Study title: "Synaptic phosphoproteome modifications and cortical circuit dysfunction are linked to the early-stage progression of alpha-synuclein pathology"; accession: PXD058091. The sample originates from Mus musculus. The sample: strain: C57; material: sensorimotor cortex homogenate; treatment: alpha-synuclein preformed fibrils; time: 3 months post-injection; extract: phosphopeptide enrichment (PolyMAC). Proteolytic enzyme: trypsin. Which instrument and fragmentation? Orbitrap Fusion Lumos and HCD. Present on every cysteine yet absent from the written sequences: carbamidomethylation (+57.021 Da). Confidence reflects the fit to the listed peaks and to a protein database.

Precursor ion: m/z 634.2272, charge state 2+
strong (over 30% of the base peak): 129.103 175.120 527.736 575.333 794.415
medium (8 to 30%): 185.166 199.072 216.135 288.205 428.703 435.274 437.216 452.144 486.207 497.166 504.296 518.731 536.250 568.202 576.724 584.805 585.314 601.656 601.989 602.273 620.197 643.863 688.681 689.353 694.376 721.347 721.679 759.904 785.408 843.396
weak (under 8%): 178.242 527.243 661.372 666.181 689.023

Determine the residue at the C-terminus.
The residue is arginine (R).

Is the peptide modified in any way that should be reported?
Reportable modification: yes; cyclisation to pyroglutamate on the N-terminus, phosphorylation on S4 and phosphorylation on S7.

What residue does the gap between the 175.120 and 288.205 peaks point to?
A gap of 113.085 fits leucine or isoleucine (L/I), residue mass 113.084.

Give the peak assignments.
175.120: y1+; 199.072: b2+; 288.205: y2+; 435.274: y3+; 486.207: y8-H3PO4++; 497.166: b5-H3PO4+; 504.296: y4-H3PO4+; 568.202: b6-H3PO4+; 575.333: y5-H3PO4+; 602.273: y4+; 666.181: b6+

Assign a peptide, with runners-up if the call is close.
1. [Gln->pyro-Glu]-QSDS[Phospho]NAS[Phospho]FLR [0.98]